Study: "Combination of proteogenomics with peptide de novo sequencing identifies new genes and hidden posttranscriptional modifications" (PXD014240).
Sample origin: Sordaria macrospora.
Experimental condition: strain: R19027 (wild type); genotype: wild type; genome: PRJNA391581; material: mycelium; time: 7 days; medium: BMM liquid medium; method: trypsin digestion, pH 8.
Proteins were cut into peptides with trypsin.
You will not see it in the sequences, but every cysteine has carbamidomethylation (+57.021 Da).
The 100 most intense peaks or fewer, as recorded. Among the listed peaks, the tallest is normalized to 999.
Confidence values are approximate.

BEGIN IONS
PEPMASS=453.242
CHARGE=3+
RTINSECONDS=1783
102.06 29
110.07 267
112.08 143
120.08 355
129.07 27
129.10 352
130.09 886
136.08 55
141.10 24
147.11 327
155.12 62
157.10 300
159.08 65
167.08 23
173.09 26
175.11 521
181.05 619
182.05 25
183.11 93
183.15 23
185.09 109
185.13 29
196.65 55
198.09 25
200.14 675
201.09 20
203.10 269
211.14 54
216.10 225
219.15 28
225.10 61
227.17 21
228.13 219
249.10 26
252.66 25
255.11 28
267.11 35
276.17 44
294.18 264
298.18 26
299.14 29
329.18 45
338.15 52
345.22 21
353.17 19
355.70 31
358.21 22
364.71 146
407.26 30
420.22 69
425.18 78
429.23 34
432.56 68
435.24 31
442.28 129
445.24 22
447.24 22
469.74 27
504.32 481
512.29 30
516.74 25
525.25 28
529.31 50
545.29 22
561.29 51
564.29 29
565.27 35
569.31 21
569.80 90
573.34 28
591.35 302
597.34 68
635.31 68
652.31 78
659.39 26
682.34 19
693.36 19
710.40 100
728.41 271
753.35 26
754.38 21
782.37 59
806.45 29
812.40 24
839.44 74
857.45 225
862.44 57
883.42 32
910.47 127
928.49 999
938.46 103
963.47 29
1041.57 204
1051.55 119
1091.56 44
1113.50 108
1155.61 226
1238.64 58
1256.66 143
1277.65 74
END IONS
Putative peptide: TTNIAEHSPLFK
Confidence: very high, 99%
Modified residues: none
Theoretical neutral mass: 1356.7038 Da
Share of listed intensity explained: 74%
Backbone bonds with an ion: 11 of 11
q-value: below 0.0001
Precursor neutral mass: 1356.704 Da
Peptide ends: one end was not made by the enzyme
Order not shown by the fragments: none
Peak annotations: 147.11 (y(1)) | 294.18 (y(2)) | 407.26 (y(3)) | 504.32 (y(4)) | 252.66 (y(4)²⁺) | 591.35 (y(5)) | 728.41 (y(6)) | 364.71 (y(6)²⁺) | 857.45 (y(7)) | 429.23 (y(7)²⁺) | 928.49 (y(8)) | 1041.57 (y(9)) | 1155.61 (y(10)) | 1256.66 (y(11)) | 203.10 (b(2)) | 129.10 (y(1)-H2O) | 130.09 (y(1)-NH3) | 276.17 (y(2)-H2O) | 573.34 (y(5)-H2O) | 710.40 (y(6)-H2O) | 355.70 (y(6)-H2O²⁺) | 839.44 (y(7)-H2O) | 420.22 (y(7)-H2O²⁺) | 910.47 (y(8)-H2O) | 512.29 (y(9)-H2O²⁺) | 569.31 (y(10)-H2O²⁺) | 569.80 (y(10)-NH3²⁺) | 185.09 (b(2)-H2O) | 299.14 (b(3)-H2O) | 175.11 (a(2)) | 447.24 (parent-H2O³⁺) | 173.09 (AE-CO internal) | 183.15 (PL-CO internal) | 185.13 (IA internal) | 198.09 (TN-H2O internal) | 200.14 (NI-CO internal) | 201.09 (AE internal) | 211.14 (PL internal) | 216.10 (TN internal) | 225.10 (HS internal) | 228.13 (NI internal) | 249.10 (EH-H2O internal) | 267.11 (EH internal) | 298.18 (SPL internal) | 329.18 (TNI internal) | 338.15 (AEH internal) | 358.21 (PLF internal) | 425.18 (AEHS internal) | 435.24 (HSPL internal) | 445.24 (SPLF internal) | 102.06 (E immonium) | 110.07 (H immonium) | 120.08 (F immonium)